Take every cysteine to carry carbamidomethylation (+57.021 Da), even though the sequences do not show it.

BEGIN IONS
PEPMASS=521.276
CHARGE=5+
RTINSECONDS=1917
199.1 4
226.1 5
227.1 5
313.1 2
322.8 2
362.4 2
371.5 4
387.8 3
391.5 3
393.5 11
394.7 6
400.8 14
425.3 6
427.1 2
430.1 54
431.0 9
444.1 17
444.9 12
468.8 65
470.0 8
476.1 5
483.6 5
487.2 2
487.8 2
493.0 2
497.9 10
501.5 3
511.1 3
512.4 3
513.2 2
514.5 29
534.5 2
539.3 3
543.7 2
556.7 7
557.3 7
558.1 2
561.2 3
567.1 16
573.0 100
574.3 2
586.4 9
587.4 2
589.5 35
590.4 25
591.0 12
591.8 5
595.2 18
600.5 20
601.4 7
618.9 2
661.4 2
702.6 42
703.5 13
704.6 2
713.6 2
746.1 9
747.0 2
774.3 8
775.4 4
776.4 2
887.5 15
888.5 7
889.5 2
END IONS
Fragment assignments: y10++ (589.5) | y12++ (702.6) | y12+++ (468.8) | y13++ (746.1) | y13+++ (497.9) | y15+++ (573.0) | b2 (227.1) | b6 (774.3) | b7 (887.5) | b7++ (444.1) | b10++ (600.5) | b12++ (713.6) | a2 (199.1) | b6 13C (775.4) | b7 13C (888.5)
Assignment: LISHCYIPQSPEPDLHKEALVR (prob. 0.99)
Formula: C116H184N32O34S | Monoisotopic mass: 2601.3373 Da | Order not fixed by the main ion series: S3-Y6, P8-Q9, P11-E12, P13-R22

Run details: Sample details: run type: standard; material: synthetic tryptic peptide pool. Run on Orbitrap Fusion ETD, fragmented with CID. Fragment masses are of low resolution, good to about 0.5 m/z. These are synthetic peptides, not a digest.